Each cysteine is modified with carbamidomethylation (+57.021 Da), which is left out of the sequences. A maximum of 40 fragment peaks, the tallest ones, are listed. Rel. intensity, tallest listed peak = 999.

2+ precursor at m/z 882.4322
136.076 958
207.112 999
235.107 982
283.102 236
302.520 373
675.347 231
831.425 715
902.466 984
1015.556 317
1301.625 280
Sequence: AYVEGNDIAGVQATAER, probability 90%
Mods: none; Elemental formula: C74H118N22O28; Theoretical neutral mass: 1762.8486 Da; Bonds covered: 6 of 16; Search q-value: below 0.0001; Observed mass: 1762.850 Da
Annotated peaks: {"a2": 207.112, "y9": 902.466, "b2": 235.107, "imm(Y)": 136.076, "y8": 831.425, "y10": 1015.556, "y13": 1301.625, "y6": 675.347}

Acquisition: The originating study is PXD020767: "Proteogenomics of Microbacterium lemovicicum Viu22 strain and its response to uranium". Source species: Microbacterium sp. LEw-1055. Proteolytic enzyme: trypsin. The mass spectrometer was Q Exactive HF.